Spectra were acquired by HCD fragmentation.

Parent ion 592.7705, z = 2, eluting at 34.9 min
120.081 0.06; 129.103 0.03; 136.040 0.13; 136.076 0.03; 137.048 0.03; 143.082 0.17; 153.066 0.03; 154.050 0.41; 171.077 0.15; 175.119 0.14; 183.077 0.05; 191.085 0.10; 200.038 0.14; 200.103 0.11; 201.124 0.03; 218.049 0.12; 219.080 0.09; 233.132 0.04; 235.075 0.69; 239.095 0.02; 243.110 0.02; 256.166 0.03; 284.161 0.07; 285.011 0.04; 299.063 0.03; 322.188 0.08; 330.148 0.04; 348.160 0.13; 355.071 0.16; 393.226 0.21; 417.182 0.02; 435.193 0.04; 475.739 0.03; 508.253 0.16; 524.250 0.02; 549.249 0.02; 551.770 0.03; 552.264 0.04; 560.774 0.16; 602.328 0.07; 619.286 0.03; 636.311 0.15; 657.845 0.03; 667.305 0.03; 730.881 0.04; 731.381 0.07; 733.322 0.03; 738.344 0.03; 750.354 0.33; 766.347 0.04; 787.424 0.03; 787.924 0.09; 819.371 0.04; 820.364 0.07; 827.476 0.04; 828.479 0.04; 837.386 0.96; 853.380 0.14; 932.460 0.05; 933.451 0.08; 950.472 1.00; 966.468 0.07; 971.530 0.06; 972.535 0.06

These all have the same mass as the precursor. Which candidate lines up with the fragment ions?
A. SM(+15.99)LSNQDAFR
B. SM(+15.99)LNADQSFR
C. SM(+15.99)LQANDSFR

The answer is A.

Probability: 99%
Peak identities: 175.119 (y1 +R), 322.188 (y2 +F), 393.226 (y3 +A), 508.253 (y4 +D), 636.311 (y5 +Q), 750.354 (y6 +N), 837.386 (y7 +S), 950.472 (y8 +L), 475.739 (y8++), 235.075 (b2 +SM(+15.99)), 348.160 (b3 +L), 435.193 (b4 +S), 619.286 (y5-NH3), 733.322 (y6-NH3), 819.371 (y7-H2O), 820.364 (y7-NH3), 932.460 (y8-H2O), 933.451 (y8-NH3), 171.077 (b2-CH4SO), 284.161 (b3-CH4SO), 330.148 (b3-H2O), 417.182 (b4-H2O), 560.774 (prec-CH4SO++), 201.124 (internal LS), 243.110 (internal NQ), 120.081 (imm F)